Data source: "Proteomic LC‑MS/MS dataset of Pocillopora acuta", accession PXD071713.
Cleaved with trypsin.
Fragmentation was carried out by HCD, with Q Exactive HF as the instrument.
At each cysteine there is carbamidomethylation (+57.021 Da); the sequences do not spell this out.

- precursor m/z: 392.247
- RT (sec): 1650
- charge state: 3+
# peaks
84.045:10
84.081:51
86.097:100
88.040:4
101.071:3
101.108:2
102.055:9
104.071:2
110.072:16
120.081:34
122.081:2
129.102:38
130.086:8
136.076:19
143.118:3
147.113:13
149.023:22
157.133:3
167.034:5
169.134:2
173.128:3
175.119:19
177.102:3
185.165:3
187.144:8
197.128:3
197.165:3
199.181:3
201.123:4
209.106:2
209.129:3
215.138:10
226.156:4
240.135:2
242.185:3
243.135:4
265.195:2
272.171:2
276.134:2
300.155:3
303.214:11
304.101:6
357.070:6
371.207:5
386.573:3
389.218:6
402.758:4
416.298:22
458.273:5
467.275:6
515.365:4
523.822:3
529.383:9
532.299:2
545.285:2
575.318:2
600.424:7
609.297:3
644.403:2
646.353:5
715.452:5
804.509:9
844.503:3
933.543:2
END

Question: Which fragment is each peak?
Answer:
m/z 175.12: y1
m/z 303.21: y2
m/z 416.30: y3
m/z 529.38: y4
m/z 265.20: y4++
m/z 600.42: y5
m/z 804.51: y7
m/z 402.76: y7++
m/z 933.54: y8
m/z 467.28: y8++
m/z 523.82: y9++
m/z 242.19: b2
m/z 575.32: b5
m/z 646.35: b6
m/z 458.27: y8-H2O++
m/z 101.11: a1
m/z 386.57: precursor-NH3+++
m/z 215.14: int LE-CO
m/z 243.14: int LE
m/z 276.13: int GFA
m/z 300.16: int LEG
m/z 389.22: int GFAL
m/z 84.05: imm. E-H2O
m/z 84.08: imm. K-NH3
m/z 86.10: imm. L/I
m/z 102.06: imm. E
m/z 120.08: imm. F

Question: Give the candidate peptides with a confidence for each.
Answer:
* KLEGFALLKR (0.99)

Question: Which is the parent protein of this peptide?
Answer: U2A'/phosphoprotein 32 family A C-terminal domain-containing protein (pdam_00016256, A0A3M6UH26, Pocillopora damicornis), residues 55 to 64 (not unique: other genes encoding it, 1).

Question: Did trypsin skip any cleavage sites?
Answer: 2 missed, following K1 and K9.

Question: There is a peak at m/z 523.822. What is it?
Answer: The peak at m/z 523.822 comes from y9++, that is, the last 9 residues (LEGFALLKR), charge 2+.